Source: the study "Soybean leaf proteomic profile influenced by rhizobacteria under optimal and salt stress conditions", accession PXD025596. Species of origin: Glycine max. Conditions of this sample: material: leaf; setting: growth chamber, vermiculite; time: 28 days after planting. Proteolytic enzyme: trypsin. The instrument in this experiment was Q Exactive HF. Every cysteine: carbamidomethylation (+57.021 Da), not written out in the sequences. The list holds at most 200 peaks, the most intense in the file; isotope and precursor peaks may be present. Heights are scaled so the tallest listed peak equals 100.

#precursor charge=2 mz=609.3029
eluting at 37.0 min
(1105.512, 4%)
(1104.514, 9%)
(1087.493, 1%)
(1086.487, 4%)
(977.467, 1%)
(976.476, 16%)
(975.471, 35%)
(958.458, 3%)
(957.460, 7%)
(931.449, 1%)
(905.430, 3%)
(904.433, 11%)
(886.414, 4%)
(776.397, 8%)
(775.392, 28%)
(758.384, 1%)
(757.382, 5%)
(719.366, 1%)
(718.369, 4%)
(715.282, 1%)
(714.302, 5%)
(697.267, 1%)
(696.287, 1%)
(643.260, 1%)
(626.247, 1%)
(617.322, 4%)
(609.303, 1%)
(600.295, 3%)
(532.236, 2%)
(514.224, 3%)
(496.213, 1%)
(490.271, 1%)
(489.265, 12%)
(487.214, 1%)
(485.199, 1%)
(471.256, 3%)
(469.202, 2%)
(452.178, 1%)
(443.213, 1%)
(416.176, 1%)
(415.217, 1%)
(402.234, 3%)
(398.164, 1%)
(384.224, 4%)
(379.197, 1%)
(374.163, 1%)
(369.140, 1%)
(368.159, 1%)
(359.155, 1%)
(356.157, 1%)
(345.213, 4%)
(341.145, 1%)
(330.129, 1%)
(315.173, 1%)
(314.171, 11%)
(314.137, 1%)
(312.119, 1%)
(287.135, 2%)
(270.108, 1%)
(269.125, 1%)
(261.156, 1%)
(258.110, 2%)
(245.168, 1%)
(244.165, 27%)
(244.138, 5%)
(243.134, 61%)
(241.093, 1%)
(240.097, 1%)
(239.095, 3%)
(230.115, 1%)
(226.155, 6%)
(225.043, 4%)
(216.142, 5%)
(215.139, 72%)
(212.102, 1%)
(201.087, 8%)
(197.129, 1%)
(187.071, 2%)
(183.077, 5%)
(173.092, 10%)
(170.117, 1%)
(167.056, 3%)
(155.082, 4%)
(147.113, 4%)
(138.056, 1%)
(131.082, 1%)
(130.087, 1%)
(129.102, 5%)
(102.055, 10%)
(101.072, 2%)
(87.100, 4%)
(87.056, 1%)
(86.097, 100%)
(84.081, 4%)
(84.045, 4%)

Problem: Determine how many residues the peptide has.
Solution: It contains 12 residues.

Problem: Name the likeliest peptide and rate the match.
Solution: IEAEGTQSGTPK
Confidence: confident, 99%

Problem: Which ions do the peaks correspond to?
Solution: 86.097 [imm. L/I], 215.139 [a2], 243.134 [b2], 975.471 [y10], 775.392 [y8], 244.165 [y2], 976.476 [y10 13C], 489.265 [y5], 904.433 [y9], 314.171 [b3], 102.055 [imm. E], 173.092 [internal EA-CO], 1104.514 [y11], 776.397 [y8 13C], 201.087 [internal EA], 957.460 [y10-H2O], 226.155 [y2-H2O], 216.142 [a2 13C], 183.077 [internal EA-H2O], 129.102 [y1-H2O], 757.382 [y8-H2O], 244.138 [b2 13C], 718.369 [y7], 617.322 [y6], 84.081 [imm. K-NH3], 384.224 [y4-H2O], 84.045 [imm. E-H2O], 87.100 [imm. L/I 13C], 147.113 [y1], 1105.512 [y11 13C], 345.213 [y3], 958.458 [y10-H2O 13C], 402.234 [y4], 905.430 [y9 13C], 600.295 [precursor-H2O++], 471.256 [y5-H2O], 258.110 [internal AEG], 101.072 [imm. Q], 287.135 [internal GTQ], 187.071 [internal EG], 415.217 [a4], 490.271 [y5 13C], 758.384 [y8-H2O 13C], 609.303 [precursor++], 374.163 [internal GTQS], 312.119 [internal EAE-H2O], 416.176 [internal EGTQ], 230.115 [internal TQ], 245.168 [y2 13C], 443.213 [b4], 269.125 [internal GTQ-H2O], 240.097 [internal AEG-H2O], 315.173 [b3 13C], 359.155 [internal AEGT], 212.102 [internal TQ-H2O], 379.197 [y8-H2O++], 130.087 [y1-NH3], 330.129 [internal EAE]

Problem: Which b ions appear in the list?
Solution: b2, b3 and b4.